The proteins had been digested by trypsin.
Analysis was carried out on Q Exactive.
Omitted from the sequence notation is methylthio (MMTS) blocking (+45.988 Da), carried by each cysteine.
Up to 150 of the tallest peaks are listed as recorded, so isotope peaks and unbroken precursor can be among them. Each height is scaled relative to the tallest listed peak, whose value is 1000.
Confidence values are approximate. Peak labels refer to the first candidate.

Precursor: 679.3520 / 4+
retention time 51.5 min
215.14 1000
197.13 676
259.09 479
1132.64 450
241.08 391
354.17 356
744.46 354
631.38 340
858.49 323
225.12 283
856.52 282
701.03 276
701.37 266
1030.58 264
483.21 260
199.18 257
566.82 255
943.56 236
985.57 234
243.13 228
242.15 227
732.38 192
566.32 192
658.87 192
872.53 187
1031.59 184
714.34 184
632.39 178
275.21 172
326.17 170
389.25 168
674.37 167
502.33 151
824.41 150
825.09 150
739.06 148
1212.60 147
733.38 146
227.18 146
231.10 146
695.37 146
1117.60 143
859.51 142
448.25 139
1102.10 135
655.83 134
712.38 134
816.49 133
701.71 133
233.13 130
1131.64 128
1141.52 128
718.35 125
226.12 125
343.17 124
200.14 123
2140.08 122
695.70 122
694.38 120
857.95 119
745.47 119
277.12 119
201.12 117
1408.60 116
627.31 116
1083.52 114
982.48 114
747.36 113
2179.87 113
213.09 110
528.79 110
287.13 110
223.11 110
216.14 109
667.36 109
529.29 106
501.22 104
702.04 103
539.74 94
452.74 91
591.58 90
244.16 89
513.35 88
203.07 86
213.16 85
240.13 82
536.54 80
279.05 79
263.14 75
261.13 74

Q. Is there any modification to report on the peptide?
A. Negative.

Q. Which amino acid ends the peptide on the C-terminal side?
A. K, lysine.

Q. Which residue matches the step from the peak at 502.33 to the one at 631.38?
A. The residue mass of glutamate (E) is 129.04, which matches the gap of 129.05.

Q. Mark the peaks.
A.
y2: 275.21
y3: 389.25
y4: 502.33
y5: 631.38
y6: 744.46
y7: 872.53
y8: 943.56
y9: 1030.58
y10: 1131.64
y10++: 566.32
y13++: 658.87
y14++: 694.38
y20+++: 701.03
b2: 243.13
b4: 501.22
b2-H2O: 225.12
b3-H2O: 354.17
b4-H2O: 483.21
a2: 215.14
int. SAQ: 287.13
int. GER: 343.17
a2 M+1: 216.14
y10++ M+1: 566.82
y20+++ M+1: 701.37
y20+++ M+2: 701.71
y20+++ M+3: 702.04
y9 M+1: 1031.59

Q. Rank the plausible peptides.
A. ELEELGERLEEAGGATSAQIELNKK (0.99)